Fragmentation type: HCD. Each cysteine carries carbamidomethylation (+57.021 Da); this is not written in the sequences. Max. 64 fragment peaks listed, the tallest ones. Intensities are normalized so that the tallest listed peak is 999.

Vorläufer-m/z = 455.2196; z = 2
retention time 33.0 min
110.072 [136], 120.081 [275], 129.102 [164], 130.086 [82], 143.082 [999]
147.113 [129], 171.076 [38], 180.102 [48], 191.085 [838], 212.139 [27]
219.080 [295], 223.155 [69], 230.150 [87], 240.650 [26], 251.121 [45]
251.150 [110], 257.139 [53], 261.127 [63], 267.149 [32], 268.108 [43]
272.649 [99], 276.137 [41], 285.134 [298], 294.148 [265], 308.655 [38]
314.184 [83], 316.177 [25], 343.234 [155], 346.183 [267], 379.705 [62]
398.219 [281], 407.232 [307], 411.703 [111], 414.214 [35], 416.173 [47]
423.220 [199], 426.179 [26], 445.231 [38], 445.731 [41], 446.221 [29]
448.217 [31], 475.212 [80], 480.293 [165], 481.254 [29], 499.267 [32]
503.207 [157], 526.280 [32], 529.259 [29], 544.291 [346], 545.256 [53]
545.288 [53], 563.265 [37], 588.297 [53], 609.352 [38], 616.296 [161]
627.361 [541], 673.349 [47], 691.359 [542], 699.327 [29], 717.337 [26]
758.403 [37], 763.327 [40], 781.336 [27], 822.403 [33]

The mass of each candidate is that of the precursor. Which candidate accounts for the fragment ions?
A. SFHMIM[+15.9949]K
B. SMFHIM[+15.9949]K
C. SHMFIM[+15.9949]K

Option B, SMFHIM[+15.9949]K. The counts of b and y ions that match are 9 for A, 13 for B and 9 for C.

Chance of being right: 0.99
Assignments: 110.072 Imm-H; 120.081 Imm-F; 129.102 y1-H2O; 130.086 y1-NH3; 147.113 y1; 191.085 a2; 219.080 b2; 223.155 int. HI-CO; 230.150 y2-CH4SO; 240.650 y4-CH4SO++; 251.150 int. HI; 257.139 int. FH-CO; 261.127 int. IM[+15.9949]; 272.649 y4++; 276.137 y2-H2O; 285.134 int. FH; 294.148 y2; 314.184 y5-CH4SO++; 343.234 y3-CH4SO; 346.183 y5++; 379.705 y6-CH4SO++; 398.219 int. FHI; 407.232 y3; 411.703 y6++; 416.173 int. MFH; 423.220 parent-CH4SO++; 475.212 a4; 480.293 y4-CH4SO; 503.207 b4; 526.280 y4-H2O; 529.259 int. MFHI; 544.291 y4; 545.256 int. FHIM[+15.9949]; 588.297 a5; 616.296 b5; 627.361 y5-CH4SO; 691.359 y5; 699.327 b6-CH4SO; 758.403 y6-CH4SO; 763.327 b6; 822.403 y6